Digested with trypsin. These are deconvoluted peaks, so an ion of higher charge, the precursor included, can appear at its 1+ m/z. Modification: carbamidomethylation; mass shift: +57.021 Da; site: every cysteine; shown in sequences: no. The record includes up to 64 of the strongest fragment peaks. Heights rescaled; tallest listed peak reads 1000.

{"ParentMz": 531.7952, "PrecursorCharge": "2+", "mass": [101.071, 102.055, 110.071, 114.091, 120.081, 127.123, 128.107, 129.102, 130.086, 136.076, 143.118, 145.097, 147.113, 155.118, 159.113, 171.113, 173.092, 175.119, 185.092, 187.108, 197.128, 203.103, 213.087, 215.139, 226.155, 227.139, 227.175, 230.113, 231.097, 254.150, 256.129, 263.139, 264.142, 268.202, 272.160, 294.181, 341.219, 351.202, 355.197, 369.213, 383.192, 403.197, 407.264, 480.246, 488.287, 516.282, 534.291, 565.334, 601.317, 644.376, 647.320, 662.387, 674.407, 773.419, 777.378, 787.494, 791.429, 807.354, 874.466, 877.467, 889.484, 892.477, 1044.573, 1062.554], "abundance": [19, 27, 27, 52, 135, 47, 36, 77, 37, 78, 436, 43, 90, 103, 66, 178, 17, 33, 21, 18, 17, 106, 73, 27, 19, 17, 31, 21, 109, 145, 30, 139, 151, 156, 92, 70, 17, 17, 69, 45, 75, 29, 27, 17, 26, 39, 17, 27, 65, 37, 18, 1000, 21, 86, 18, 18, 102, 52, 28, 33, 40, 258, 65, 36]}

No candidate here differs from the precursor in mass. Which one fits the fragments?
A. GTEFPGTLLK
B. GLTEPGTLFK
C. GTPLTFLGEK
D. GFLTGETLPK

The answer is B. Matched b and y ion counts: 1 for A, 9 for B, 3 for C and 1 for D.

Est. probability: 99%
Matched peaks:
| m/z | ion |
|---|---|
| 102.055 | imm E |
| 120.081 | imm F |
| 129.102 | y1-H2O |
| 130.086 | y1-NH3 |
| 143.118 | a2 |
| 147.113 | y1 |
| 171.113 | b2 |
| 197.128 | internal LT-H2O |
| 203.103 | internal TE-CO |
| 213.087 | internal TE-H2O |
| 215.139 | internal LT |
| 231.097 | internal TE |
| 254.150 | b3-H2O |
| 256.129 | internal PGT |
| 272.160 | b3 |
| 294.181 | y2 |
| 369.213 | internal PGTL |
| 383.192 | b4-H2O |
| 407.264 | y3 |
| 480.246 | b5-H2O |
| 516.282 | internal PGTLF |
| 565.334 | y5 |
| 644.376 | y6-H2O |
| 662.387 | y6 |
| 773.419 | y7-H2O |
| 791.429 | y7 |
| 874.466 | y8-H2O |
| 892.477 | y8 |